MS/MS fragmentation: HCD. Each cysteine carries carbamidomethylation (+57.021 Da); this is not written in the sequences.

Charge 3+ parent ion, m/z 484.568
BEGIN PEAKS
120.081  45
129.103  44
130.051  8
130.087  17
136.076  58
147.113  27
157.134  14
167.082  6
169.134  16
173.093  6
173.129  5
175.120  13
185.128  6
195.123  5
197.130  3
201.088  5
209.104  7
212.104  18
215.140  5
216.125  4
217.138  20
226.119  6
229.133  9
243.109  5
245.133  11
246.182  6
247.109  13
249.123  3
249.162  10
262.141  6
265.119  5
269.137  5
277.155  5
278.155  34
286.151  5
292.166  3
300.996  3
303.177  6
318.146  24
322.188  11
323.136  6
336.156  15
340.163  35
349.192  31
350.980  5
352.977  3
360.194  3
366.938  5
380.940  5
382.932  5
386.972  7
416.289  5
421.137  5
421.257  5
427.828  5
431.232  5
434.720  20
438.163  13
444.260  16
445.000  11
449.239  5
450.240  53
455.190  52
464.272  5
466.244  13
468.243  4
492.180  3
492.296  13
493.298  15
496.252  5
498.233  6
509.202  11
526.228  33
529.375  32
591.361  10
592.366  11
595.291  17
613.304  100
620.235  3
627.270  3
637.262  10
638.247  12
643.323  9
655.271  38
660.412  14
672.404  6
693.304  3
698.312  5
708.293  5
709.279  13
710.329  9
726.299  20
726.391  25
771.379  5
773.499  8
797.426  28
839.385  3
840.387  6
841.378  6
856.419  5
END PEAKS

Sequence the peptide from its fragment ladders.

Taking the precursor at m/z 484.568 with its charge of 3+, we get a neutral mass of 1450.682 Da.

Here is the y series, read from the C-terminus and starting from water plus a proton (19.018):
y1 147.113: +128.095 = K
y2 278.155: +131.042 = M
y3 349.192: +71.037 = A
y4 450.240: +101.048 = T
y5 613.304: +163.064 = Y
y6 726.391: +113.087 = L/I
y7 797.426: +71.035 = A
Last y -> MH+ (whole peptide): 654.26 = a gap that this step does not resolve

b series, read from the N-terminus, beginning at a proton (1.007):
b2 212.104: +211.097 = possibly N + P (order not shown)
b3 340.163: +128.059 = Q
b4 455.190: +115.027 = D
b5 526.228: +71.038 = A
b6 655.271: +129.043 = E
b8 839.385: +184.114 = possibly A + L/I (order not shown)

These singly charged ions give only part of the sequence: [211.097 Da]QDAEALYTAMK. Read L as L or I.

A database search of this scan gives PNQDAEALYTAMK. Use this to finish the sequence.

PN weighs 211.096, for the gap of 211.097.
Calculated mass 1450.676 Da; observed 1450.682 Da.

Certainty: 0.99
Marked peaks: 613.304 = y5, 136.076 = imm Y, 450.240 = y4, 455.190 = b4, 129.103 = y1-H2O, 655.271 = b6, 340.163 = b3, 278.155 = y2, 526.228 = b5, 349.192 = y3, 797.426 = y7, 147.113 = y1, 726.391 = y6, 318.146 = int YTA-H2O, 212.104 = b2, 130.087 = y1-NH3, 595.291 = y5-H2O, 336.156 = int YTA, 157.134 = int AL-CO, 438.163 = b4-NH3, 247.109 = int YT-H2O, 709.279 = b7-NH3, 638.247 = b6-NH3, 509.202 = b5-NH3, 637.262 = b6-H2O, 249.162 = int LY-CO, 323.136 = b3-NH3, 185.128 = int AL, 173.093 = int TA, 498.233 = a5, 449.239 = int ALYT, 277.155 = int LY, 708.293 = b7-H2O, 265.119 = int YT, 201.088 = int AE, 243.109 = int NQ, 839.385 = b8